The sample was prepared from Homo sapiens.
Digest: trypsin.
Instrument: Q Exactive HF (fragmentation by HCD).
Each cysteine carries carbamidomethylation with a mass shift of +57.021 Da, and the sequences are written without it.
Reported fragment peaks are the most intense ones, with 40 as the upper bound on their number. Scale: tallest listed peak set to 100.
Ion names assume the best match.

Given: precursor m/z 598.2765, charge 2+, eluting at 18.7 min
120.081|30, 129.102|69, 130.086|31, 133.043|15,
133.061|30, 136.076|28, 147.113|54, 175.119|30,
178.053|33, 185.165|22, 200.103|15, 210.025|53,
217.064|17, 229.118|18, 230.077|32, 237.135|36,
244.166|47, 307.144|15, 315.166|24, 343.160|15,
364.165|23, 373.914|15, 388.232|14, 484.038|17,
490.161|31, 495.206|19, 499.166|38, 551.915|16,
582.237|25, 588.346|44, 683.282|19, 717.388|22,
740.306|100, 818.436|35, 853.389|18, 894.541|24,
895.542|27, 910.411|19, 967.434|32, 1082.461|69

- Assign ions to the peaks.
  129.102 [y1-H2O], 130.086 [y1-NH3], 133.043 [C(cam) immonium], 147.113 [y1], 229.118 [b2], 230.077 [internal-N(deam)GG], 307.144 [y2], 315.166 [a4], 343.160 [b4], 364.165 [y3], 495.206 [y4], 582.237 [y5], 683.282 [y6], 740.306 [y7], 853.389 [y8], 910.411 [y9], 967.434 [y10], 1082.461 [y11]

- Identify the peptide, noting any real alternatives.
  LN(deam)GGLGTSMGCK
Confidence: 99%

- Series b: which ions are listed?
  b2 and b4.

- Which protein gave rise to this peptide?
  UTP--glucose-1-phosphate uridylyltransferase (UGP2, Q16851), residues 113 to 124.

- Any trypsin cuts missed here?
  None.